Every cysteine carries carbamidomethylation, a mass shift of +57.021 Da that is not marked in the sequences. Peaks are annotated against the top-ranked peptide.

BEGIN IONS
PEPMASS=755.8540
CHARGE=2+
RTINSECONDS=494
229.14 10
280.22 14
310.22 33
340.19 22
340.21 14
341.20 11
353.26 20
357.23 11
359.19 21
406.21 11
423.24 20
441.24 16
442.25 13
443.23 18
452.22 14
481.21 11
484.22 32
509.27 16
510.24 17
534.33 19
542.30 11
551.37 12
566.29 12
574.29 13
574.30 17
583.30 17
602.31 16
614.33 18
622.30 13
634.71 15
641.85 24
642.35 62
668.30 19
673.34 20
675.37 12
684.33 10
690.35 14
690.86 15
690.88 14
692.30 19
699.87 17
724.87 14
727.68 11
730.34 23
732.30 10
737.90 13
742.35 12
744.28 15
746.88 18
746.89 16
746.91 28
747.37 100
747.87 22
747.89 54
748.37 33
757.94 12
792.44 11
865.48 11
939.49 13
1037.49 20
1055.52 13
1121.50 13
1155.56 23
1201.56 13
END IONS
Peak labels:
310.22 → y2 +YK
423.24 → y3 +L
551.37 → y4 +Q
641.85 → y10^2
229.14 → b2 +NN
357.23 → b3 +K
1201.56 → b10
406.21 → y3-NH3
534.33 → y4-NH3
340.19 → b3-NH3
441.24 → b4-NH3
684.33 → b6-H2O
746.91 → prec-H2O^2
Proposed peptide: NNKTDEEEQLYK [medium]

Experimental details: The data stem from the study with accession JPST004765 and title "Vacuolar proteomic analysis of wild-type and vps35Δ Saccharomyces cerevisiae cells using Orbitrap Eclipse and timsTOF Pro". The origin of the sample is Saccharomyces cerevisiae. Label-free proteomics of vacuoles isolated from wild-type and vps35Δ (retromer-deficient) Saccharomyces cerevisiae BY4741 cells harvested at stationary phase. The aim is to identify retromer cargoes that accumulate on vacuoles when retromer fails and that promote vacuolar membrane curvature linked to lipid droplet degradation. Protease used: trypsin. The fragment scans are low resolution (about ±0.5 m/z).